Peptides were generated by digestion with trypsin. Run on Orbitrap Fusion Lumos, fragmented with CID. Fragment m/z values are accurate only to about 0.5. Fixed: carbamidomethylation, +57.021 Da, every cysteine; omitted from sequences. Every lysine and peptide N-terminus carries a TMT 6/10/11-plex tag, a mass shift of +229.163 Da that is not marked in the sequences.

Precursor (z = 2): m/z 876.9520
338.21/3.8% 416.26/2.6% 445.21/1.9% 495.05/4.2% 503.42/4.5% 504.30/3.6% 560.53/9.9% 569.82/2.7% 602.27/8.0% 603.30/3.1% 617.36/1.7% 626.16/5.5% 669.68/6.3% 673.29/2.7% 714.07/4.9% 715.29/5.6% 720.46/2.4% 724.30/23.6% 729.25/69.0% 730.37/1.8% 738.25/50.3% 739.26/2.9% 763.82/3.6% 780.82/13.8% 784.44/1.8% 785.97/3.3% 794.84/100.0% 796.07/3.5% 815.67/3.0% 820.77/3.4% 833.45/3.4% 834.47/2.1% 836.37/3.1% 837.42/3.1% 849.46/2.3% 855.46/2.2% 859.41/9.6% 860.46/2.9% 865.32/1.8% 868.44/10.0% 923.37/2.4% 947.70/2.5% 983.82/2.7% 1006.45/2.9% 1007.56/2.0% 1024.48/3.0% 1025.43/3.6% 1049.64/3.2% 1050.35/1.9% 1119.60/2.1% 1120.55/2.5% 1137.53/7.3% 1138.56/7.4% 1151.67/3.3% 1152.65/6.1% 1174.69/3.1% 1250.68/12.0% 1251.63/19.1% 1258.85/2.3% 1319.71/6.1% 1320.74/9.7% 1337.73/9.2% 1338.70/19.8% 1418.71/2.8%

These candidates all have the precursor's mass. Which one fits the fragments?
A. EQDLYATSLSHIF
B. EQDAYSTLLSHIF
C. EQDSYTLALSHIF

EQDAYSTLLSHIF, labeled B. Matched fragment ions of the b and y series: 11 for A, 14 for B and 9 for C.

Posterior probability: 0.99
Marked peaks: {"y3": 416.26, "b3": 602.27, "b3 iso1": 603.30, "b4": 673.29, "y6": 729.25, "y6 iso1": 730.37, "b11++": 738.25, "b12++": 794.84, "b5": 836.37, "b6": 923.37, "b7-H2O": 1006.45, "b7": 1024.48, "b8-H2O": 1119.60, "b8-NH3": 1120.55, "b8": 1137.53, "y10": 1151.67, "b9": 1250.68, "b10-H2O": 1319.71, "b10-NH3": 1320.74, "b10": 1337.73}